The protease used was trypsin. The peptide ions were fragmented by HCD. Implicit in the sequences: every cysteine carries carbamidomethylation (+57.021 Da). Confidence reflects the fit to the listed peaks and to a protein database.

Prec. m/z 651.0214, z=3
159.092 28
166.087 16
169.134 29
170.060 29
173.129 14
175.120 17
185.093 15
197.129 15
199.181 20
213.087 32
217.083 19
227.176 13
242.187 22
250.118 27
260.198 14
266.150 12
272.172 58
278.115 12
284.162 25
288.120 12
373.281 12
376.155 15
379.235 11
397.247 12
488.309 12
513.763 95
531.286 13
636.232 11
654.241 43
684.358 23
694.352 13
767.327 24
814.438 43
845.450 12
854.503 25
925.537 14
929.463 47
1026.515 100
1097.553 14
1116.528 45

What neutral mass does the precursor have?
First m/z − 1.00728, then × 3: 1950.042 Da.

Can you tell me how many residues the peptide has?
The peptide is 17 residues long.

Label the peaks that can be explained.
260.198: y2
373.281: y3
488.309: y4
814.438: y6
929.463: y7
1026.515: y8
513.763: y8++
1097.553: y9
242.187: b2
854.503: b8
925.537: b9
266.150: internal-PVS-H2O
284.162: internal-PVS
288.120: internal-SEA
397.247: internal-PVSL
654.241: internal-PDYYD
767.327: internal-PDYYDI

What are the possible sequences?
LKPVSLSEAPDYYDIIK (confidence 99%)

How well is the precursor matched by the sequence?
With a calculated m/z of 651.0189, the error comes to +3.8 ppm.

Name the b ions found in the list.
b2, b8 and b9.